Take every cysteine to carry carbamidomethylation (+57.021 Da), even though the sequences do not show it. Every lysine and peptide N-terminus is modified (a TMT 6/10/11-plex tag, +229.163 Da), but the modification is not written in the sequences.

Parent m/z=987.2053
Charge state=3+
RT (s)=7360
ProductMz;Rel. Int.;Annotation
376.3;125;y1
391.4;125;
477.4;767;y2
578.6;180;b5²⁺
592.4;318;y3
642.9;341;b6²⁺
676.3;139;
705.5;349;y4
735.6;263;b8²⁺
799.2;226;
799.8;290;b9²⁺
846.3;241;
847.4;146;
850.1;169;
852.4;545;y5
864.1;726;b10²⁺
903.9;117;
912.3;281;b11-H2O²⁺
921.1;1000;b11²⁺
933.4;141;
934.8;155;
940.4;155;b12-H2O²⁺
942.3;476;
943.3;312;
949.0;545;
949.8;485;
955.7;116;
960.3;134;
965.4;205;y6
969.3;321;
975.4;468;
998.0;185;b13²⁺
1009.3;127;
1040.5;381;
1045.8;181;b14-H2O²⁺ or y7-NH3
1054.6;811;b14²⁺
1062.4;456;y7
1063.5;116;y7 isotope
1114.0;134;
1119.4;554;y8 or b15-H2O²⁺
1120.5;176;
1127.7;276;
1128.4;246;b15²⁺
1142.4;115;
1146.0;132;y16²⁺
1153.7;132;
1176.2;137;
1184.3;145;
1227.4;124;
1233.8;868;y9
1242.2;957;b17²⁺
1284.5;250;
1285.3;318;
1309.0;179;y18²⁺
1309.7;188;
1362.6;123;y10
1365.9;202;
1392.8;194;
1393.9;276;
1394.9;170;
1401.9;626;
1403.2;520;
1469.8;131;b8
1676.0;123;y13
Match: LYYKEEGQQENGPIFLDTK (99%)
Modifications: only the fixed ones
Monoisotopic mass: 2958.5947 Da
Precursor error: -0.2 ppm
Share of listed intensity explained: 55%
Bonds covered: 15 of 18
Organism: Homo sapiens
Measured neutral mass: 2958.594 Da
Residues the ladder does not order: K4-E5, G7-Q8

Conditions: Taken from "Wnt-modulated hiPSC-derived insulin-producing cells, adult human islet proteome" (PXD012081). The sample comes from Homo sapiens. The sample: run type: fraction series; material: hiPSC-derived pancreatic endocrine cells and adult pancreatic islets (mixed in TMT pool); extract: basic pH reversed-phase peptide fraction. The peptides come from proteins digested with trypsin. Instrument used: Orbitrap Fusion. Fragmentation used: CID. The fragment scans are low resolution (about ±0.5 m/z).